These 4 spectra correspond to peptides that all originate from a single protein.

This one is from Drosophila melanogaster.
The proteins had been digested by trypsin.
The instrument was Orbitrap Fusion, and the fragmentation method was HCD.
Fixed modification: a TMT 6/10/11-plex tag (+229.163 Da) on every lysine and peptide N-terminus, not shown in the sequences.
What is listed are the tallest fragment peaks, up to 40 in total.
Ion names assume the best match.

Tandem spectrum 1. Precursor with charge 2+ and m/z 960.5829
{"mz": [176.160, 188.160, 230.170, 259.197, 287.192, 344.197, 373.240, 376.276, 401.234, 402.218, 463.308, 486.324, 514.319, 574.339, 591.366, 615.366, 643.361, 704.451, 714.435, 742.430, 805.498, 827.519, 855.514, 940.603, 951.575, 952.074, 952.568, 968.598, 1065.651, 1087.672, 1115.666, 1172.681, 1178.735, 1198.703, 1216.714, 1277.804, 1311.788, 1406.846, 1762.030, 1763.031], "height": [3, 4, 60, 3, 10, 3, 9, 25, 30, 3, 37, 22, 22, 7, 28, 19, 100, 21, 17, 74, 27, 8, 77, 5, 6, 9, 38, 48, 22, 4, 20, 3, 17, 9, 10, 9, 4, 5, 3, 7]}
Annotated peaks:
y1 376.276
y2 463.308
y3 591.366
y4 704.451
y5 805.498
y6 952.568
y7 1065.651
y8 1178.735
y9 1277.804
y10 1406.846
b1 287.192
b2 401.234
b3 514.319
b4 643.361
b5 742.430
b6 855.514
b7 968.598
b8 1115.666
b9 1216.714
y3-NH3 574.339
b9-H2O 1198.703
b10-H2O 1311.788
a1 259.197
a2 373.240
a3 486.324
a4 615.366
a5 714.435
a6 827.519
a7 940.603
a8 1087.672
precursor-H2O^2+ 951.575
precursor-NH3^2+ 952.074
cleaved tag 230.170
Leading candidate: GNLEVLLFTLQSK
Confidence: 99%

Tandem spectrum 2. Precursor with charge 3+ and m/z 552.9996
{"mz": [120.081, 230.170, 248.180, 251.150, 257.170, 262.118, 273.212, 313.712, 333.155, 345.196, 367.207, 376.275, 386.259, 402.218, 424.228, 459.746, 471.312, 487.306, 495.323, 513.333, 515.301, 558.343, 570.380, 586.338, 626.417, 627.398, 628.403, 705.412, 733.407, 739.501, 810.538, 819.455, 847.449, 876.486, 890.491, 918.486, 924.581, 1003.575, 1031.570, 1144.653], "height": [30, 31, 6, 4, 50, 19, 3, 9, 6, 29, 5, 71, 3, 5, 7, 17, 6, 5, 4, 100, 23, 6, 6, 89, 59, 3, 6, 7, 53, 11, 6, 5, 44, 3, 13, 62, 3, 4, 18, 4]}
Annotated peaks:
y1 376.275
y2 513.333
y2^2+ 257.170
y3 626.417
y3^2+ 313.712
y4 739.501
y5 810.538
y6 924.581
b1 345.196
b2 402.218
b3 515.301
b4 586.338
b5 733.407
b6 847.449
b7 918.486
b8 1031.570
b9 1144.653
y2-H2O 495.323
a3 487.306
a4 558.343
a5 705.412
a6 819.455
a7 890.491
a8 1003.575
internal IH 251.150
internal FN 262.118
internal AFN 333.155
F immonium 120.081
cleaved tag 230.170
Leading candidate: DGLAFNAIIHK
Confidence: 99%

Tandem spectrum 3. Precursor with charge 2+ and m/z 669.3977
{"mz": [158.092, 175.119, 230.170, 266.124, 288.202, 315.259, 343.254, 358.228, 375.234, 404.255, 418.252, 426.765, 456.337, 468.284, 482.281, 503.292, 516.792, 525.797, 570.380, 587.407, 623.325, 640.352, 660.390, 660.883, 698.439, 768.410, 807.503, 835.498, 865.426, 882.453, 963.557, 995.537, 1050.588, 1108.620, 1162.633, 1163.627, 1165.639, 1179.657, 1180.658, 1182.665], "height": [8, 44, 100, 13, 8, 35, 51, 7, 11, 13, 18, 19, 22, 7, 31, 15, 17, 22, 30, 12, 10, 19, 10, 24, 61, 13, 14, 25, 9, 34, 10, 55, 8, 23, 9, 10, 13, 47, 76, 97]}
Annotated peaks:
y1 175.119
y2 288.202
y3 375.234
y4 503.292
y5 640.352
y6 768.410
y7 882.453
y8 995.537
b1 343.254
b2 456.337
b3 570.380
b4 698.439
b5 835.498
b5^2+ 418.252
b6 963.557
b6^2+ 482.281
b7 1050.588
b7^2+ 525.797
y1-NH3 158.092
y5-NH3 623.325
y7-NH3 865.426
b7-H2O^2+ 516.792
a1 315.259
a5 807.503
precursor-H2O^2+ 660.390
precursor-NH3^2+ 660.883
internal QH 266.124
cleaved tag 230.170
Leading candidate: LLNQHQSIR
Confidence: 99%

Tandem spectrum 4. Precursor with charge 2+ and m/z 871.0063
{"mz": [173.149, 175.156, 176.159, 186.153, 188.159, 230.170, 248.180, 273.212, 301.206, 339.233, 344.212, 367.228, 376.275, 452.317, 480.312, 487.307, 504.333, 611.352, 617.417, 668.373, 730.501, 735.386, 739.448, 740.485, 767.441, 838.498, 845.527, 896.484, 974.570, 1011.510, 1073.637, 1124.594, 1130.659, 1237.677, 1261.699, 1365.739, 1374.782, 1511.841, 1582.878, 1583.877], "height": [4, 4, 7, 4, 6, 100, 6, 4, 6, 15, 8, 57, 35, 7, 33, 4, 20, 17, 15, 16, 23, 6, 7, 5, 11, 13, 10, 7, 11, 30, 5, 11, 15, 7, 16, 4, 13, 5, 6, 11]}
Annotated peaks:
y1 376.275
y2 504.333
y3 617.417
y4 730.501
y5 845.527
y6 974.570
y7 1073.637
y8 1130.659
y9 1261.699
y10 1374.782
b1 367.228
b2 480.312
b3 611.352
b4 668.373
b5 767.441
b6 896.484
b7 1011.510
b8 1124.594
b9 1237.677
b10 1365.739
y2-NH3 487.307
a1 339.233
a2 452.317
a5 739.448
cleaved tag 230.170
Leading candidate: HLMGVEDLLQK
Confidence: 99%

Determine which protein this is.
Spectrin beta chain (beta-Spec, Q00963).